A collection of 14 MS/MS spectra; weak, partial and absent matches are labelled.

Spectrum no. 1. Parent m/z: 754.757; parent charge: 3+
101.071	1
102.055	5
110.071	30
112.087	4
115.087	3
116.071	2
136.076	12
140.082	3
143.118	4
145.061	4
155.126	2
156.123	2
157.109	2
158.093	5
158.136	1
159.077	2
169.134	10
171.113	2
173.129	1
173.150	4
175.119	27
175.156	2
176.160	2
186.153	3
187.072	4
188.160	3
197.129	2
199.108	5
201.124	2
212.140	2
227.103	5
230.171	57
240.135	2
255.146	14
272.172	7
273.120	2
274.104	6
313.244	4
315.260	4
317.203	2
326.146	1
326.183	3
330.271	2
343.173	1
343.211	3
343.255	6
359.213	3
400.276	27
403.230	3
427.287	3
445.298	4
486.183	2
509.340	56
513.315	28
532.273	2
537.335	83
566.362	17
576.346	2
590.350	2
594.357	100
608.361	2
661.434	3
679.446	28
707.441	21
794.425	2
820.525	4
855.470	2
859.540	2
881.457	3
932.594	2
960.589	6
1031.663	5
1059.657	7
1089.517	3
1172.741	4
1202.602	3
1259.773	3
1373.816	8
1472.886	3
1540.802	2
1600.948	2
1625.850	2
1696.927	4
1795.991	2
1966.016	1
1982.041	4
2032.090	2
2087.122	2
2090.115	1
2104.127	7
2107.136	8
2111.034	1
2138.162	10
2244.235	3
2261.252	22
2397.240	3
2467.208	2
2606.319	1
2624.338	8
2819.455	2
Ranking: {"[+229.1629]-SGQK[+229.1629]TVLSNVQEELDR with an M+1 precursor": 0.90}
Elemental formula: C90[13C]8H167N25[15N]2O33
Intensity explained: 22%
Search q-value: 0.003
Protein: Cytoplasmic dynein 1 light intermediate chain 2 (DYNC1LI2, O43237)
Taxon: Homo sapiens
Residues the ladder does not order: G2-K4, L14-D15
Labelled peaks: 101.071 (Imm-Q), 102.055 (Imm-E), 112.087 (Imm-R-NH3), 157.109 (y1-H2O), 158.093 (y1-NH3), 175.119 (y1), 230.171 (intact tag), 273.120 (y2-NH3), 317.203 (b1), 403.230 (y3), 532.273 (y4), 859.540 (b4), 932.594 (a5), 960.589 (b5), 1031.663 (a6), 1059.657 (b6), 1089.517 (y9), 1172.741 (b7), 1202.602 (y10), 1259.773 (b8), 1373.816 (b9), 1472.886 (b10), 1600.948 (b11), 2261.252 (p)

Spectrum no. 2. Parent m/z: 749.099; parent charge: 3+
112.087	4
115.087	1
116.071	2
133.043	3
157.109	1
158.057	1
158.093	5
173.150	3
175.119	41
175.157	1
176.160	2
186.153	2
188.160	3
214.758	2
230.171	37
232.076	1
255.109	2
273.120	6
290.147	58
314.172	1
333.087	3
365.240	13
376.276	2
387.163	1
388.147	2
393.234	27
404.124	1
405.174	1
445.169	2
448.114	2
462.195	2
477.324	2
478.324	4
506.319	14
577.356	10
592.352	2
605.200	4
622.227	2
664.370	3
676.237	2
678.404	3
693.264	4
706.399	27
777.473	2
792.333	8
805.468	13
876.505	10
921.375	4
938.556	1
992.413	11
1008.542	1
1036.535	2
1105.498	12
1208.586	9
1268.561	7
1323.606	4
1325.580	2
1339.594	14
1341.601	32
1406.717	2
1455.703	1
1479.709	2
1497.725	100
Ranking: {"QIK[+229.1629]INEVQTDVGVDTK[+229.1629]": 0.30, "[+229.1629]-FISEVSREDYGK[+229.1629]K[+229.1629]": 0.25, "another sequence or form": 0.45}
Labelled peaks (top candidate): 230.171 (intact tag), 376.276 (y1), 477.324 (y2), 592.352 (y3), 938.556 (b6-NH3)

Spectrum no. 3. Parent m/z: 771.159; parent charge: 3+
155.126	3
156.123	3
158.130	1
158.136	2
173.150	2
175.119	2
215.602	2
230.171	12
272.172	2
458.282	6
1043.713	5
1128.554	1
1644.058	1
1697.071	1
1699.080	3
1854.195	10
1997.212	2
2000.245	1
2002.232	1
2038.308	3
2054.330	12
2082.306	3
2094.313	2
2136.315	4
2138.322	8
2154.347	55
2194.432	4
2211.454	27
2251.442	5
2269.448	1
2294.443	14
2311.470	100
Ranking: {"[+229.1629]-K[+100.0160]PLNK[+229.1629]EGK[+229.1629]K[+229.1629]PR": 0.40, "another sequence or form": 0.60}
Labelled peaks: 175.119 (y1), 230.171 (intact tag), 272.172 (y2), 458.282 (b1), 1043.713 (y5), 1644.058 (y8), 1854.195 (y10), 2311.470 (p)

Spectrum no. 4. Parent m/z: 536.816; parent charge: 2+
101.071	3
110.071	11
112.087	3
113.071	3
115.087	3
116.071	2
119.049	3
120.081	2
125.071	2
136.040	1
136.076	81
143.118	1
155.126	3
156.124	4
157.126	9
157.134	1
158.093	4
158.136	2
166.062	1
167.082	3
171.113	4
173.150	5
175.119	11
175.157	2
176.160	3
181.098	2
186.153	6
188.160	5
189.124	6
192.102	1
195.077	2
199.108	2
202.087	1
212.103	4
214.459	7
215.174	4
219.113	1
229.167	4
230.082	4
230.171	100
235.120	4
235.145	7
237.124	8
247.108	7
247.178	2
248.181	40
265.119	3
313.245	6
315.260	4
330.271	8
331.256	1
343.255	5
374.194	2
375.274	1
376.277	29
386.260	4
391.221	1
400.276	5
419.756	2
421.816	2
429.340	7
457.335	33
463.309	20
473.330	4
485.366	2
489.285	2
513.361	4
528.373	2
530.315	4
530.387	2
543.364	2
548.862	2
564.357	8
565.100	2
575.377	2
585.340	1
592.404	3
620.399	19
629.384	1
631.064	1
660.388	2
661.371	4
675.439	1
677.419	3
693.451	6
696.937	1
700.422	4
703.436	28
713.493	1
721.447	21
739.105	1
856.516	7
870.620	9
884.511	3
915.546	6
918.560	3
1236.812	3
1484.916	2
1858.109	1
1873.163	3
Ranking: no peptide assigned

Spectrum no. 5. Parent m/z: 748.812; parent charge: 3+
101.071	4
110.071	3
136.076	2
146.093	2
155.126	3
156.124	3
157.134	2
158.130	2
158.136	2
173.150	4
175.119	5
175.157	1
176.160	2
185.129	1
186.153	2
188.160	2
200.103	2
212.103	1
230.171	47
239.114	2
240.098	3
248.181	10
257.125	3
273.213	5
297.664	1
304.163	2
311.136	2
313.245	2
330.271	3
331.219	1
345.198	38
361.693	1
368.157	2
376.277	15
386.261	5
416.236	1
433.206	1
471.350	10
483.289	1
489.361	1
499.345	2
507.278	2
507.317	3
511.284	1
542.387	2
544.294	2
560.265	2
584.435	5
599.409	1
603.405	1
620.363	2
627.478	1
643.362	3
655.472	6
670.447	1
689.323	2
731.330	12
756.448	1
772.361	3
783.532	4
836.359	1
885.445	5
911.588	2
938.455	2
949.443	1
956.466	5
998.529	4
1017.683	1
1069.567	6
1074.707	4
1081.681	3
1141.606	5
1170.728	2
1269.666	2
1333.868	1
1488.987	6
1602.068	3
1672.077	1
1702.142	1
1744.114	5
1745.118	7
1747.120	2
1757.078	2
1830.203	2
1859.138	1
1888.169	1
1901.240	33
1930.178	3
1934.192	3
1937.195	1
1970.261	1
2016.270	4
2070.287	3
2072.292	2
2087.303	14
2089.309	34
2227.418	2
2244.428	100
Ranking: {"[+229.1629]-N[+0.9840]AGAVIGK[+229.1629]GGK[+229.1629]NIK[+229.1629]": 0.90}
Elemental formula: C89[13C]16H182N22[15N]4O26
Intensity explained: 44%
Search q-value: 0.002
Protein: Heterogeneous nuclear ribonucleoprotein K (HNRNPK, P61978)
Taxon: Homo sapiens
Residues the ladder does not order: G3-A4, G7-K8, G10-K11
Labelled peaks: 230.171 (intact tag), 345.198 (b1), 376.277 (y1), 416.236 (b2), 471.350 (y2-H2O), 489.361 (y2), 544.294 (b4), 603.405 (y3), 643.362 (b5), 756.448 (b6), 1017.683 (y5), 1074.707 (y6), 1170.728 (b8), 1488.987 (y8), 1602.068 (y9), 2244.428 (p)

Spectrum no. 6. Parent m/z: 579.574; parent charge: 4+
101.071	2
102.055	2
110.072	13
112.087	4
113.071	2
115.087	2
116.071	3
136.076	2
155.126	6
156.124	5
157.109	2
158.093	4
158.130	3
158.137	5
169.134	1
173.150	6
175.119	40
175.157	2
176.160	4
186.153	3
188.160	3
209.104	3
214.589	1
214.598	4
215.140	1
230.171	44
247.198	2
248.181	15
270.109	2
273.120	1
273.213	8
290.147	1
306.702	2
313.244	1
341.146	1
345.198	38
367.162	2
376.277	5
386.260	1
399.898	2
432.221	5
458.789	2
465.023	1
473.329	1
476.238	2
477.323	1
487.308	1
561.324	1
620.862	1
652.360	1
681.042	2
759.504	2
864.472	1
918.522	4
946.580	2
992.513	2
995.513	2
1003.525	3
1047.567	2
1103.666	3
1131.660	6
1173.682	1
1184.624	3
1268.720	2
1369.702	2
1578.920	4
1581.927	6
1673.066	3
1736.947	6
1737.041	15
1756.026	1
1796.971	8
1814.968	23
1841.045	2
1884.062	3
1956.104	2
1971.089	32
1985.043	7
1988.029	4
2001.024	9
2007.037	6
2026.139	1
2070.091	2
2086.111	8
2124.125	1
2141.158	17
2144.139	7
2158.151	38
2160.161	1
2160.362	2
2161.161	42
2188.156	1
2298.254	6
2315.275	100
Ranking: {"[+229.1629]-N[+0.9840]MLK[+229.1629]GQHEK[+229.1629]EAADR": 0.99}
Elemental formula: C90[13C]12H170N25[15N]3O30S
Intensity explained: 51%
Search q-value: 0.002
Protein: PC4 and SFRS1-interacting protein (PSIP1, O75475)
Taxon: Homo sapiens
Residues the ladder does not order: L3-K4, G5-Q6, K9-E10
Labelled peaks: 101.071 (Imm-Q), 102.055 (Imm-E), 110.072 (Imm-H), 112.087 (Imm-R-NH3), 157.109 (y1-H2O), 158.093 (y1-NH3), 175.119 (y1), 230.171 (intact tag), 273.120 (y2-NH3), 290.147 (y2), 345.198 (b1), 432.221 (y4), 476.238 (b2), 561.324 (a3), 918.522 (y6), 946.580 (b4), 1047.567 (y7), 1103.666 (a6), 1131.660 (b6), 1184.624 (y8), 1268.720 (b7), 1369.702 (y10), 1884.062 (b10), 1971.089 (y13), 2026.139 (b12), 2124.125 (b13-NH3), 2141.158 (b13), 2315.275 (p)

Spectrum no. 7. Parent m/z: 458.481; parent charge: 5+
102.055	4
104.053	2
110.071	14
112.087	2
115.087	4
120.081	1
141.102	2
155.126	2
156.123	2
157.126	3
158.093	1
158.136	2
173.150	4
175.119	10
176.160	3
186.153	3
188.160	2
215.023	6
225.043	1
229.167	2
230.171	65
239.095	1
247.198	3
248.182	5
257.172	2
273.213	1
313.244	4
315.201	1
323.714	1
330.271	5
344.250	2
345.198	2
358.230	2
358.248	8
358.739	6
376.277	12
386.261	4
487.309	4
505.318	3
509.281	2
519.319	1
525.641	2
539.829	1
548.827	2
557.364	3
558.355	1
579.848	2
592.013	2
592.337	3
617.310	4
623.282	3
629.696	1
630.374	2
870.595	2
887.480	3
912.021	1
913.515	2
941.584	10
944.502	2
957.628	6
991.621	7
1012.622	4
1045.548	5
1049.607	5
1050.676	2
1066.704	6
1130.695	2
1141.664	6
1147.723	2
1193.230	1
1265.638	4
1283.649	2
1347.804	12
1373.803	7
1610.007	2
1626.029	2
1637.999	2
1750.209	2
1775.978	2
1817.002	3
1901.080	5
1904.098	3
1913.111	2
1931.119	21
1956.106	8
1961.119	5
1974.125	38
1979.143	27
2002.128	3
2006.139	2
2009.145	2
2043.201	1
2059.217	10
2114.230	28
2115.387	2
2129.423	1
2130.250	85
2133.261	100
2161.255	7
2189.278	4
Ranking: {"[+229.1629]-QK[+229.1629]PQ[+0.9840]AERK[+229.1629]EEK[+229.1629]": 0.85, "another sequence or form": 0.15}
Elemental formula: C89[13C]16H178N22[15N]4O29
Intensity explained: 21%
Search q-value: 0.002
Protein: Elongation factor 1-gamma (EEF1G, P26641)
Taxon: Homo sapiens
Residues the ladder does not order: P3-Q4, K8-E9
Labelled peaks: 102.055 (Imm-E), 112.087 (Imm-R-NH3), 230.171 (intact tag), 358.230 (b1), 358.248 (b2(2+)), 376.277 (y1), 487.309 (y2-H2O), 505.318 (y2), 630.374 (y6-NH3(2+)), 941.584 (b4), 991.621 (y4), 1012.622 (b5), 1130.695 (y5-NH3), 1141.664 (b6), 1147.723 (y5), 1347.804 (y7), 1637.999 (b8-NH3), 1913.111 (b10)

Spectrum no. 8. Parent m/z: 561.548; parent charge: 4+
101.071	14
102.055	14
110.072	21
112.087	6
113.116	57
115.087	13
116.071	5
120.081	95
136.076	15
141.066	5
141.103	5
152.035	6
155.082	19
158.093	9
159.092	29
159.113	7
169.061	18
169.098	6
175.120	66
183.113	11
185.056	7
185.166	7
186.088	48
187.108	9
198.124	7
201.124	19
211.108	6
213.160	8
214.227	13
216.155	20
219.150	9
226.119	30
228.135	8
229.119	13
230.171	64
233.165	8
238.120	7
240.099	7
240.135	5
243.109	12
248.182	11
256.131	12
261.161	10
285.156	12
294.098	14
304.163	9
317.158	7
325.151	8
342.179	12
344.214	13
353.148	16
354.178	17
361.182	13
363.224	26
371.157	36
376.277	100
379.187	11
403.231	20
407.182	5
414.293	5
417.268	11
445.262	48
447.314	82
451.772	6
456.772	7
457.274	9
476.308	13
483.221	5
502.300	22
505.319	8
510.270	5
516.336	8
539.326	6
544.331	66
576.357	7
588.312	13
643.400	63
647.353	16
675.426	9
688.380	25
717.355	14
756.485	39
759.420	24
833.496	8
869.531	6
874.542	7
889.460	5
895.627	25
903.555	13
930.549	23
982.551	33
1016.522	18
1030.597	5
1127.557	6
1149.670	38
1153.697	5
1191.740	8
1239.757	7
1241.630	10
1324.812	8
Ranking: {"GQVGGQVSVEVDSAPGTDLAK[+229.1629]": 0.90}
Elemental formula: C92[13C]4H160N25[15N]O35
Intensity explained: 24%
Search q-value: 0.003
Protein: Keratin, type I cytoskeletal 19 (KRT19, P08727)
Taxon: Homo sapiens
Residues the ladder does not order: G1-Q2, G5-A14, G16-T17, D18-L19
Labelled peaks: 101.071 (Imm-Q), 102.055 (Imm-E), 158.093 (a2), 169.061 (b2-NH3), 186.088 (b2), 230.171 (intact tag), 285.156 (b3), 325.151 (b4-NH3), 342.179 (b4), 376.277 (y1), 447.314 (y2), 456.772 (y7-H2O(2+)), 675.426 (y4), 833.496 (y6), 930.549 (y7)

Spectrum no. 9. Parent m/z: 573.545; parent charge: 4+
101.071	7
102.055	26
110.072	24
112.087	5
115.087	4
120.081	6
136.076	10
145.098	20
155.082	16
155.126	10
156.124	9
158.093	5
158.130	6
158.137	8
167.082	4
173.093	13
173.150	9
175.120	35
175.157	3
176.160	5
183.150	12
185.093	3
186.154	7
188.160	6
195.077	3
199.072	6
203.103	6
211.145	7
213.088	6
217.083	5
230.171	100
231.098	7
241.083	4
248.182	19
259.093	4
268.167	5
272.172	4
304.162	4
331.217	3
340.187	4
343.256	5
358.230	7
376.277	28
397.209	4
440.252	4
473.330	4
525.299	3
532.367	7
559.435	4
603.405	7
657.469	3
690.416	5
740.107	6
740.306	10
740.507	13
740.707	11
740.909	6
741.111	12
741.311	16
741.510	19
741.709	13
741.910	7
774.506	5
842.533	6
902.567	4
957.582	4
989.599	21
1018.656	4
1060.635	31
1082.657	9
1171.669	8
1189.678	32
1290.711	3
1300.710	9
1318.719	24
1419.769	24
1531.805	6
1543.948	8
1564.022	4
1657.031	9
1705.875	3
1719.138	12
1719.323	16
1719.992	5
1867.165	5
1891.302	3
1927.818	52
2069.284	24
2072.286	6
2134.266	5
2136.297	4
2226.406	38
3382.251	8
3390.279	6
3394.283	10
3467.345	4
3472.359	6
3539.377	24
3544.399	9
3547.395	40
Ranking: {"TAGPLESSETEEASQLK[+229.1629]ER": 0.99}
Elemental formula: C92[13C]4H160N25[15N]O38
Intensity explained: 36%
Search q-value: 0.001
Protein: Ribosome-binding protein 1 (RRBP1, Q9P2E9)
Taxon: Homo sapiens
Residues the ladder does not order: T1-A2, G3-L5, E6-E9
Labelled peaks: 101.071 (Imm-Q), 102.055 (Imm-E), 112.087 (Imm-R-NH3), 145.098 (a2), 155.082 (b2-H2O), 158.093 (y1-NH3), 173.093 (b2), 175.120 (y1), 230.171 (intact tag), 268.167 (int(GPL)), 304.162 (y2), 331.217 (y3(2+)), 340.187 (int(PLE)), 397.209 (int(GPLE)), 440.252 (b5), 774.506 (y4), 902.567 (y5), 989.599 (y6), 1060.635 (y7), 1171.669 (y8-H2O), 1189.678 (y8), 1300.710 (y9-H2O), 1318.719 (y9), 1419.769 (y10)

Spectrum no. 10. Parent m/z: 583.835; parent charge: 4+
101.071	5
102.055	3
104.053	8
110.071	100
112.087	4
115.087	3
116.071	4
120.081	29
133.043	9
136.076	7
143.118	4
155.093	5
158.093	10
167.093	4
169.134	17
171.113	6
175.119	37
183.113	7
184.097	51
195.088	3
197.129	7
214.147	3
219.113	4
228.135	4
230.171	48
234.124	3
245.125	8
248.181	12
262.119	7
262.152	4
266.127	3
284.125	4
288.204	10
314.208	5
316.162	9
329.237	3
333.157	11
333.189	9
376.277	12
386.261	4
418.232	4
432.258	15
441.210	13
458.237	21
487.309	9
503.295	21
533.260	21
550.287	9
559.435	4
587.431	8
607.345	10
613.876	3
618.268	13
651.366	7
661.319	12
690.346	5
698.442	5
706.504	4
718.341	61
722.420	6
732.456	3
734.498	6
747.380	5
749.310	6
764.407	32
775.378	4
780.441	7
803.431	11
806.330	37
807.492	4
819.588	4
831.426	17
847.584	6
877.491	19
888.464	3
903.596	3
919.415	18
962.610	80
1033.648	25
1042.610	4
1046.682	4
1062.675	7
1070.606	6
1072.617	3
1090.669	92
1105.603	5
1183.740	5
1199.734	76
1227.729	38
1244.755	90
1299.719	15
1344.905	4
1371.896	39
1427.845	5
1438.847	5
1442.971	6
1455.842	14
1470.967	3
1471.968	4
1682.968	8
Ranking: {"[+229.1629]-K[+229.1629]FLDAGHK[+100.0160]LNFAVASR": 0.90}
Elemental formula: C101[13C]8H172N26[15N]2O28
Intensity explained: 54%
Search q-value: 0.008
Protein: Protein disulfide-isomerase A3 (PDIA3, P30101)
Taxon: Homo sapiens
Residues the ladder does not order: none
Labelled peaks: 110.071 (Imm-H), 112.087 (Imm-R-NH3), 120.081 (Imm-F), 143.118 (int(AV-CO)), 158.093 (y1-NH3), 167.093 (int(GH-CO)), 171.113 (int(AV)), 175.119 (y1), 195.088 (int(GH)), 219.113 (int(FA)), 228.135 (int(LN)), 230.171 (intact tag), 234.124 (int(NF-CO)), 245.125 (y2-NH3), 262.119 (int(NF)), 262.152 (y2), 266.127 (int(AGH)), 316.162 (y3-NH3), 333.157 (int(NFA)), 333.189 (y3), 432.258 (y4), 503.295 (y5), 559.435 (a1), 587.431 (b1), 706.504 (a2), 734.498 (b2), 747.380 (y7-NH3), 764.407 (y7), 819.588 (a3), 847.584 (b3), 877.491 (y8), 962.610 (b4), 1033.648 (b5), 1062.675 (a6), 1070.606 (b15-H2O(2+)), 1090.669 (b6), 1105.603 (y9), 1199.734 (a7), 1227.729 (b7), 1427.845 (a8), 1455.842 (b8), 1682.968 (b10)

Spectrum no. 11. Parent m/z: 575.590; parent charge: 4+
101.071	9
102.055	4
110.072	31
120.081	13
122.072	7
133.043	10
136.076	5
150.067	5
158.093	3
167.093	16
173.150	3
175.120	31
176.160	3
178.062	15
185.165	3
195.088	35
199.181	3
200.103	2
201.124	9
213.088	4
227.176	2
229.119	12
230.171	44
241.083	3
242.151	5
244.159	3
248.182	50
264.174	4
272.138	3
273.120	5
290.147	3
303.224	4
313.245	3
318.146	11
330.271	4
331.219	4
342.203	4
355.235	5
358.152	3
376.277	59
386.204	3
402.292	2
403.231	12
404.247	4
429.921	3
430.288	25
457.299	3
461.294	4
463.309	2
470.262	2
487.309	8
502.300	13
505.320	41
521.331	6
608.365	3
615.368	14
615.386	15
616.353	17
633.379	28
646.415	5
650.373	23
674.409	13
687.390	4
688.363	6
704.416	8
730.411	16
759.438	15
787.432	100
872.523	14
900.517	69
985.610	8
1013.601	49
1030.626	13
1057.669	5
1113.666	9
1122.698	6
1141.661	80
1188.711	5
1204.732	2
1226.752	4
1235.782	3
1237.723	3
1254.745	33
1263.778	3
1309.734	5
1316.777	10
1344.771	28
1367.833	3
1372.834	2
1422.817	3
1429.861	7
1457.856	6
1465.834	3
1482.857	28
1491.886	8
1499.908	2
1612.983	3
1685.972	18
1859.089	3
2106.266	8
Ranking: {"K[+229.1629]YEHLLQLLDLAQEK[+229.1629]": 0.95}
Elemental formula: C100[13C]8H177N23[15N]2O29
Intensity explained: 60%
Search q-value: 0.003
Protein: Periplakin (PPL, O60437)
Taxon: Homo sapiens
Residues the ladder does not order: K1-Y2
Labelled peaks: 101.071 (Imm-Q), 102.055 (Imm-E), 110.072 (Imm-H), 136.076 (Imm-Y), 199.181 (int(LL-CO)), 200.103 (int(AQ)), 201.124 (int(LD-CO)), 227.176 (int(LL)), 229.119 (int(LD)), 230.171 (intact tag), 242.151 (int(LQ)), 244.159 (y2-H2O(2+)), 330.271 (a1), 342.203 (int(LLD)), 355.235 (int(LLQ)), 376.277 (y1), 470.262 (int(QLLD)), 487.309 (y2-H2O), 505.320 (y2), 521.331 (b2), 615.368 (y3-H2O), 616.353 (y3-NH3), 633.379 (y3), 650.373 (b3), 687.390 (y4-NH3), 704.416 (y4), 759.438 (a4), 787.432 (b4), 872.523 (a5), 900.517 (b5), 985.610 (a6), 1013.601 (b6), 1113.666 (a7), 1141.661 (b7), 1226.752 (a8), 1237.723 (b8-NH3), 1254.745 (b8), 1367.833 (b9), 1465.834 (b10-NH3), 1482.857 (b10)

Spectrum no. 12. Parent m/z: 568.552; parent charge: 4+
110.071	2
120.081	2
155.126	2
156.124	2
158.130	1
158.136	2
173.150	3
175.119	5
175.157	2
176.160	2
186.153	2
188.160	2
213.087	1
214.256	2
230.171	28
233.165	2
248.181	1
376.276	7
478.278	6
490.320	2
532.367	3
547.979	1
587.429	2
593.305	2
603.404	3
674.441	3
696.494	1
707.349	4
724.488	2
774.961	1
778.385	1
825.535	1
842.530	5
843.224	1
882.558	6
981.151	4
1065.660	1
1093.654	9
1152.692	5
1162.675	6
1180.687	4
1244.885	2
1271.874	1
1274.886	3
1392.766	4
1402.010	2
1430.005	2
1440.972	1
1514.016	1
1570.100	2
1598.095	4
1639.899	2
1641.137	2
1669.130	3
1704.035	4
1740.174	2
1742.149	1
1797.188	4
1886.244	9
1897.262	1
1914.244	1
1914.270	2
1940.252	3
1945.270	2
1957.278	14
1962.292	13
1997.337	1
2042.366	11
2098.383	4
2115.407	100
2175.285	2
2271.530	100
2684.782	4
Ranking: {"[+229.1629]-K[+229.1629]HTGPNSPDTANDGFVR": 0.90}
Elemental formula: C92[13C]8H157N27[15N]2O31
Intensity explained: 21%
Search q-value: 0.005
Residues the ladder does not order: P5-N6, P8-D9, G14-V16
Labelled peaks: 110.071 (Imm-H), 120.081 (Imm-F), 175.119 (y1), 230.171 (intact tag), 478.278 (y4), 587.429 (b1), 593.305 (y5), 696.494 (a2), 707.349 (y6), 724.488 (b2), 778.385 (y7), 825.535 (b3), 882.558 (b4), 1065.660 (a6), 1093.654 (b6), 1152.692 (a7), 1162.675 (b7-H2O), 1180.687 (b7), 1392.766 (b9)

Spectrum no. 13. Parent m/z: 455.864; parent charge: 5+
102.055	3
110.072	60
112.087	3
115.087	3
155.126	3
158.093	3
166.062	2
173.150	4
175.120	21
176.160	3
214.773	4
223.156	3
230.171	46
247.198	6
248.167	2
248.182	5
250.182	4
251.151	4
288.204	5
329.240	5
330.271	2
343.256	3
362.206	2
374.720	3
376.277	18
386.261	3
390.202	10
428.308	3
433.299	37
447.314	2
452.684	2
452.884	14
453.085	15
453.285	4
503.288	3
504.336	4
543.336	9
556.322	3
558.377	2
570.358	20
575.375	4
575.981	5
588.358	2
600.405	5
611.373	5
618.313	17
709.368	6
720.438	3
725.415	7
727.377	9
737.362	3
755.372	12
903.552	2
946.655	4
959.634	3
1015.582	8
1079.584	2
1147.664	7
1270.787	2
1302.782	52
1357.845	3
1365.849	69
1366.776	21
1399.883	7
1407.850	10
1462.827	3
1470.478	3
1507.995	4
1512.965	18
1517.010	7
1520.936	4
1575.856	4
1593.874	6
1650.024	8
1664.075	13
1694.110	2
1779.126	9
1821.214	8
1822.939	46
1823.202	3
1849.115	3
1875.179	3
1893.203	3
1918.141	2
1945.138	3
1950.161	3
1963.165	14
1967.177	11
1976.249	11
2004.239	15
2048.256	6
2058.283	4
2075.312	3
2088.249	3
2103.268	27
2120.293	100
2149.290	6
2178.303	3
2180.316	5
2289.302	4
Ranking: {"[+229.1629]-C[+57.0215]IN[+0.9840]HLHK[+229.1629]TELHGK[+229.1629]": 0.80, "another sequence or form": 0.20}
Labelled peaks: 102.055 (Imm-E), 110.072 (Imm-H), 230.171 (intact tag), 362.206 (a1), 376.277 (y1), 390.202 (b1), 433.299 (y2), 503.288 (b2), 570.358 (y3), 588.358 (int(K[+229.1629]TE)), 618.313 (b3), 725.415 (int(HK[+229.1629]TE)), 727.377 (a4), 737.362 (b4-H2O), 755.372 (b4), 1270.787 (y7), 1407.850 (y8), 1520.936 (y9)

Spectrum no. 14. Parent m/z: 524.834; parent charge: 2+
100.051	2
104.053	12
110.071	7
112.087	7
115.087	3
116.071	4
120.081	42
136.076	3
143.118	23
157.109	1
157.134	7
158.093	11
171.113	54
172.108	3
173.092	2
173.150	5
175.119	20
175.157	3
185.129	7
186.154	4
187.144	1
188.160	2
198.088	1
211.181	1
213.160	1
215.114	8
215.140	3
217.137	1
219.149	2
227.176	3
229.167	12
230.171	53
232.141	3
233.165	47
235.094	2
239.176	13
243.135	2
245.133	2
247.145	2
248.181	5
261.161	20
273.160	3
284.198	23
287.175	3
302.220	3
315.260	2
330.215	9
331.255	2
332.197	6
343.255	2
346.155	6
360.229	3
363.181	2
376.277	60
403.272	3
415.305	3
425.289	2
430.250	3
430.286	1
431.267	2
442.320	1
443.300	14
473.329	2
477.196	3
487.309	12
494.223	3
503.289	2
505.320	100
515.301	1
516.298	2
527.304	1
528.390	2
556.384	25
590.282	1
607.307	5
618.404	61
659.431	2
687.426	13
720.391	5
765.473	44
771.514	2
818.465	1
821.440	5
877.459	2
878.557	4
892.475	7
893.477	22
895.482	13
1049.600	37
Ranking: {"VAIFIEK[+229.1629]": 0.95}
Elemental formula: C48[13C]4H86N9[15N]O12
Intensity explained: 61%
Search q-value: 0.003
Protein: Protein RCC2 (RCC2, Q9P258)
Taxon: Homo sapiens
Residues the ladder does not order: V1-A2
Labelled peaks: 120.081 (Imm-F), 143.118 (a2), 157.134 (int(AI-CO)), 171.113 (b2), 185.129 (int(AI)), 215.140 (int(IE-CO)), 230.171 (intact tag), 233.165 (int(IF-CO)), 243.135 (int(IE)), 261.161 (int(IF)), 284.198 (b3), 332.197 (int(AIF)), 376.277 (y1), 403.272 (a4), 431.267 (b4), 487.309 (y2-H2O), 503.289 (int(IFIE)), 505.320 (y2), 618.404 (y3), 765.473 (y4), 878.557 (y5)

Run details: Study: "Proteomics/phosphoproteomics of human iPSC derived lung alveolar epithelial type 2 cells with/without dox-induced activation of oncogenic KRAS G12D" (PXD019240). Taxonomy: Homo sapiens. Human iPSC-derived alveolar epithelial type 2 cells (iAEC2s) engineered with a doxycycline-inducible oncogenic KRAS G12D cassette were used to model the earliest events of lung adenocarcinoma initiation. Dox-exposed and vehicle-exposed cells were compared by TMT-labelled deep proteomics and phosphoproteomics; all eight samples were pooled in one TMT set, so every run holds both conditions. The protease used was trypsin. Spectra were acquired on Q Exactive HF-X. Charge deconvolution was applied to those fragments whose charge was readable.